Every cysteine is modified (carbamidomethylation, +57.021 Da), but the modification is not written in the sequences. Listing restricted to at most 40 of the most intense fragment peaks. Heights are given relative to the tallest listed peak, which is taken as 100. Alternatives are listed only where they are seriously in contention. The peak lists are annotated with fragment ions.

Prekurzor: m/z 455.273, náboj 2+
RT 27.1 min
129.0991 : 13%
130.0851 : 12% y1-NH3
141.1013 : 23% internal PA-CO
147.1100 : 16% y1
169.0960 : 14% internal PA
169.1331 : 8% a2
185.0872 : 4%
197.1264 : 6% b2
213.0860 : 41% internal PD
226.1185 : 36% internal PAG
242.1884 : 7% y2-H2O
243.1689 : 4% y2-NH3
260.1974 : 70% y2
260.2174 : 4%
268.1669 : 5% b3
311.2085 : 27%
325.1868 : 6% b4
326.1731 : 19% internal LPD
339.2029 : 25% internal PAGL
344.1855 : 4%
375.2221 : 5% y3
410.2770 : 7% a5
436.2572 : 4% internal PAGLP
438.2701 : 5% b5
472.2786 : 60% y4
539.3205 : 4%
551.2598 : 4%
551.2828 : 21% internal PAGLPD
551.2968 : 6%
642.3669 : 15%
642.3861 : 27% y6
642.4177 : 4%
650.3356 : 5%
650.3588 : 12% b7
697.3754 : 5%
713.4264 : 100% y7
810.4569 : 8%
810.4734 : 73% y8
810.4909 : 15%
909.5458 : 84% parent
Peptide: VPAGLPDLK
Confidence: very high, 99%
Modified residues: none
Theoretical neutral mass: 908.5331 Da
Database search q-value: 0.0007
Observed mass: 908.531 Da

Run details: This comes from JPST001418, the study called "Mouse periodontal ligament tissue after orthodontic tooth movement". This sample is of Mus musculus origin. The study profiles the extracellular matrix proteome of mouse molar periodontal ligament and how it changes under mechanical loading. Orthodontic tooth movement was induced with a coil spring for 14 days, the contralateral molar served as control, and the mesial (compression) and distal (tension) sides of the ligament were laser-microdissected and analysed separately. PFA-fixed, EDTA-decalcified cryosections, laser microdissection; SDS extraction, in-gel trypsin digestion; nanoLC C18 40-min gradient on TripleTOF 5600+, data-dependent acquisition, triplicate injections; Mascot search, spectral counting. Recorded for this sample: strain: C57BL/6J; material: periodontal ligament, distal side (tension); treatment: orthodontic tooth movement (Ni-Ti coil spring, 25 gf); time: 14 days. Proteolysis was carried out with trypsin. What were the spectra measured on? TripleTOF 5600.